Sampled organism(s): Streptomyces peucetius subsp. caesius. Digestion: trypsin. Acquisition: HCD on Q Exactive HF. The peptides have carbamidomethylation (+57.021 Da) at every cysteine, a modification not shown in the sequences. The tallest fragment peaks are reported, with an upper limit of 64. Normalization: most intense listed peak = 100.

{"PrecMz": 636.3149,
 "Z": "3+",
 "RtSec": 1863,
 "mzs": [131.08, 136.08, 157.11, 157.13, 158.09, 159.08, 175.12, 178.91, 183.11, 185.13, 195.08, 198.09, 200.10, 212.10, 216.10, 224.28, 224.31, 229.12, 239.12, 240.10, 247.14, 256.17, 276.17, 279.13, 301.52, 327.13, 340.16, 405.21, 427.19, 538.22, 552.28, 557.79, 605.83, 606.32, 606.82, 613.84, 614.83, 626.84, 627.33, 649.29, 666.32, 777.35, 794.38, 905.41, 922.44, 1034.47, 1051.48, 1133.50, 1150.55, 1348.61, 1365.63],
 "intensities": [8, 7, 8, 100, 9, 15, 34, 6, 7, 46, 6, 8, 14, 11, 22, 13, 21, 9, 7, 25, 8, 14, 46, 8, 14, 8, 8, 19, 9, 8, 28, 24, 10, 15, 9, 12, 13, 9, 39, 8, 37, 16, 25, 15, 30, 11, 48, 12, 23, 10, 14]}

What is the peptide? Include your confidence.
AIASAQSQVEQQNFETR
Assignment confidence: very high

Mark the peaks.
a2 157.13, y8 1051.48, y2 276.17, b2 185.13, y5 666.32, y1 175.12, y7 922.44, y4 552.28, y6 794.38, y9 1150.55, int(QS) 216.10, y3 405.21, y6-NH3 777.35, int(AS) 159.08, y7-NH3 905.41, int(AQ) 200.10, b3 256.17, y11 1365.63, y11-NH3 1348.61, int(VE) 229.12, y1-NH3 158.09, int(QS-H2O) 198.09, int(AS-CO) 131.08, y5-NH3 649.29, y1-H2O 157.11

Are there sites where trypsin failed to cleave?
Zero missed sites.

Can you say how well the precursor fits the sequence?
Theoretical m/z = 636.3133, thus error = +2.5 ppm.

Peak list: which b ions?
b2 and b3.